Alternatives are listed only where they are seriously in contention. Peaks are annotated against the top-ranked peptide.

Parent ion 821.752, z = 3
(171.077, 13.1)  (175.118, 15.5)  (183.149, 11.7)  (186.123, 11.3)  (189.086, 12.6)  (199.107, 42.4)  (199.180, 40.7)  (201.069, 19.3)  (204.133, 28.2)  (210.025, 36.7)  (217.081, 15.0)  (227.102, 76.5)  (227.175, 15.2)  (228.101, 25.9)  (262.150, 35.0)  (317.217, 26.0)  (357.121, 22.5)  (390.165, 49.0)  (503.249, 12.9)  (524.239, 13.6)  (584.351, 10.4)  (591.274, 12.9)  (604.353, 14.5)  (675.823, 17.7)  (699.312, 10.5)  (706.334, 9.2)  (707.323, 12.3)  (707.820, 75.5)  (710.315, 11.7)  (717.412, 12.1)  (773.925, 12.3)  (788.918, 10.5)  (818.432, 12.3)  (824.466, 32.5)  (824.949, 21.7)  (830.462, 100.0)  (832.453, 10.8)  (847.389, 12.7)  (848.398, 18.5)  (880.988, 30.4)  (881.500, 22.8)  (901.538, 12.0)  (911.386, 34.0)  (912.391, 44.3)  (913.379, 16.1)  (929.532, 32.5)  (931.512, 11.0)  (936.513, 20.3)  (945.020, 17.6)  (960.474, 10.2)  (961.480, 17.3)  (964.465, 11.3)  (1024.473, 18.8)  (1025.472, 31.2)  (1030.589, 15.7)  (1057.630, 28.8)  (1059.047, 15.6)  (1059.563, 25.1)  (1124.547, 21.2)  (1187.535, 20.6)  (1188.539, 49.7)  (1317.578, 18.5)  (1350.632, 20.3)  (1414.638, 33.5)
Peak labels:
y2: 204.133
y3: 317.217
y8: 830.462
y9: 929.532
y10: 1057.630
y14++: 773.925
y15++: 824.466
y16++: 880.988
y17++: 945.020
y18++: 1059.047
b18++: 1024.473
y2-H2O: 186.123
y17-NH3++: 936.513
b3-H2O: 228.101
First choice: ASSTC(+125.05)QLTFENVKVPETSVLGK (high, 99%)
Chemical formula: C107H175N27O37S
Matched intensity: 26%
Protein: Short/branched chain specific acyl-CoA dehydrogenase, mitochondrial (Acadsb, P70584)
Position in protein: 257-278
Neutral mass: 2462.234 Da
Likely interfering peptide: ILPEYLSNWTM(+15.99)EK [z=2] - b2 227.175, y4 524.239, y5 710.315, y7 911.386, y9 1187.535

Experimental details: Organism(s): Rattus norvegicus. Recorded for this sample: material: cardiac mitochondria; treatment: ex vivo ischemia-reperfusion; medium: hyperglycemic Krebs-Henseleit buffer. Digestion: trypsin. The instrument in this experiment was Q Exactive HF.